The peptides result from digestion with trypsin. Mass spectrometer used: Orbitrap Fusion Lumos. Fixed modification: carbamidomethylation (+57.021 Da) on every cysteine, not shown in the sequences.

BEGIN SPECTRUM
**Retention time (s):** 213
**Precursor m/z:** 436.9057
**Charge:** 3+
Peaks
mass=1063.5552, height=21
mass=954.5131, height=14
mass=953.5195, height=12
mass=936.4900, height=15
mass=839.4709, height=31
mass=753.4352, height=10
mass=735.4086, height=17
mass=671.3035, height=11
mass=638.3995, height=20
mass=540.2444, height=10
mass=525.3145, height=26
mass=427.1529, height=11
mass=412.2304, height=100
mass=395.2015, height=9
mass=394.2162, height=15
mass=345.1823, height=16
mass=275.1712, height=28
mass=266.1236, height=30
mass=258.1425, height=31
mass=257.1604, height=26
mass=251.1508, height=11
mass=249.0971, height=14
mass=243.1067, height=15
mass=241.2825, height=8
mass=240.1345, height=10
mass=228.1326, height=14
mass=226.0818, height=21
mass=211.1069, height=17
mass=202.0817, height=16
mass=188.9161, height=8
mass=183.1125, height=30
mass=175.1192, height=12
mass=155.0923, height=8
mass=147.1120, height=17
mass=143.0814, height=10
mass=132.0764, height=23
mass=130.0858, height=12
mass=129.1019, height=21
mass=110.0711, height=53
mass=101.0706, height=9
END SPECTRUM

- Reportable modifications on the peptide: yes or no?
  No modifications to list.

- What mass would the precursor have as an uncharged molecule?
  With 1.00728 as the proton mass, (m/z − 1.00728) × 3 = 1307.695 Da.

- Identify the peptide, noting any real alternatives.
  1. LNQNSNLIHQK (99%)

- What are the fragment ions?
  147.11 = y1, 275.17 = y2, 412.23 = y3, 525.31 = y4, 638.40 = y5, 839.47 = y7, 953.52 = y8, 228.13 = b2, 671.30 = b6, 129.10 = y1-H2O, 130.09 = y1-NH3, 257.16 = y2-H2O, 258.14 = y2-NH3, 394.22 = y3-H2O, 395.20 = y3-NH3, 735.41 = y6-NH3, 936.49 = y8-NH3, 1063.56 = y9-H2O, 211.11 = b2-NH3, 540.24 = b5-NH3, 202.08 = NS internal, 243.11 = NQ internal, 251.15 = IH internal, 266.12 = HQ internal, 101.07 = imm. Q, 110.07 = imm. H

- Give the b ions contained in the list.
  b2 and b6.

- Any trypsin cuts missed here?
  No missed cleavages.